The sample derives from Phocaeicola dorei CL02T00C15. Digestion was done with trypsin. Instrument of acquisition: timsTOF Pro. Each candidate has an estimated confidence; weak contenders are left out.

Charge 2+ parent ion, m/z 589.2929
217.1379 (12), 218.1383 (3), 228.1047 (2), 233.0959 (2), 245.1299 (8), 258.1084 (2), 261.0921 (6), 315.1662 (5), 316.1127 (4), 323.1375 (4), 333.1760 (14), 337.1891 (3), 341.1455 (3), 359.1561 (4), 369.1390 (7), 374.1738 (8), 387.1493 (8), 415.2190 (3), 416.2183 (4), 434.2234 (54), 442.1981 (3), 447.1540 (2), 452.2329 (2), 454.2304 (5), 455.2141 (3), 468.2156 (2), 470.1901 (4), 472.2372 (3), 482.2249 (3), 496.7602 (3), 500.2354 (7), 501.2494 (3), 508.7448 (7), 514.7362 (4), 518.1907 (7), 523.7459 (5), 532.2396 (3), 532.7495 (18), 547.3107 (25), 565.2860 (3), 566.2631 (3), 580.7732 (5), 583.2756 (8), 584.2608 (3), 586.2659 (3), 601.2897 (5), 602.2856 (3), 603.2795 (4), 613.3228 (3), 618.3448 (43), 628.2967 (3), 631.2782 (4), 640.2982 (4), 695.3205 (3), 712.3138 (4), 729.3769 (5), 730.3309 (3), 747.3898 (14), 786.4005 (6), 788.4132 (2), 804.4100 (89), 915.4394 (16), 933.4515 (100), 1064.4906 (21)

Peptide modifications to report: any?
No modifications to list.

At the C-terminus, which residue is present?
K, lysine.

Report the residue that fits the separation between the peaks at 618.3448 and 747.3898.
Spacing 129.0450 -> glutamate (E), residue mass 129.0426.

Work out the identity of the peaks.
mz,ion
933.45,y9
804.41,y8
434.22,y4
618.34,y6
547.31,y5
1064.49,y10
532.75,y10^2+
915.44,y9-H2O
333.18,y3
747.39,y7
217.14,a2
245.13,b2
374.17,b3
387.15,int(EGEA)
261.09,int(ME)
786.40,y8-H2O
523.75,y10-H2O^2+
580.77,precursor-NH3^2+
729.38,y7-H2O
315.17,y3-H2O
416.22,y4-H2O
316.11,int(EGE)
631.28,b6
603.28,a6
415.22,int(EAIT)
233.10,int(ME-CO)
447.15,int(MEGE)
258.11,int(GEA)

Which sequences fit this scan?
LMEGEAITEGK
Confidence: 0.99

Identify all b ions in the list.
b2, b3 and b6.

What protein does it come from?
NigD-like C-terminal beta sandwich domain-containing protein (F2Y61_06415, A0A5M5ZXR2), residues 88 to 98; it is shared, with other genes numbering 3.

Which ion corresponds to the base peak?
Peak m/z 933.4515 -> y9: the last 9 residues (EGEAITEGK), charge 1+.